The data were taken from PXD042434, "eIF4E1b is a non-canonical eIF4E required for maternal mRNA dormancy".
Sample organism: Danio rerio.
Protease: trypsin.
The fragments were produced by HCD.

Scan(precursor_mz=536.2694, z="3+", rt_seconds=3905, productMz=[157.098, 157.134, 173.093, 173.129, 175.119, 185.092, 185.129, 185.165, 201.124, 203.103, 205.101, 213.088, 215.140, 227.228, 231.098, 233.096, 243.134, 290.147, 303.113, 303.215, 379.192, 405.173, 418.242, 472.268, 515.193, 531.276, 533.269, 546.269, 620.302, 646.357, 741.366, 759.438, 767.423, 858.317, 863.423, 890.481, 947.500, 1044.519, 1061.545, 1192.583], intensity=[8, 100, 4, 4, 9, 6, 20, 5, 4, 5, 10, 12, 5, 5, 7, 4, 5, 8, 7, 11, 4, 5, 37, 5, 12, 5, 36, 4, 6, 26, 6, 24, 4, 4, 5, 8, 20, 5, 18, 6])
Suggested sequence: AIETMNGMLLN[Deamidated]DRK - 99%
Mass error: +0.6 ppm
Intensity explained: 78%
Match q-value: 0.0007
From protein: Polyadenylate-binding protein 1-like isoform X1 (pabpc1l, A0AC58G6B4)
Residues: 154-167
Species: Danio rerio
Interpreted peaks: 157.134 -> a2+ | 185.129 -> b2+ | 203.103 -> internal ET-CO | 205.101 -> internal TM-CO | 213.088 -> internal ET-H2O | 215.140 -> internal IE-CO | 231.098 -> internal ET | 233.096 -> internal TM | 243.134 -> internal IE | 303.113 -> internal MNG | 303.215 -> y2+ | 418.242 -> y3+ | 531.276 -> y9++ | 533.269 -> y4+ | 646.357 -> y5+ | 759.438 -> y6+ | 890.481 -> y7+ | 947.500 -> y8+ | 1044.519 -> y9-NH3+ | 1061.545 -> y9+ | 1192.583 -> y10+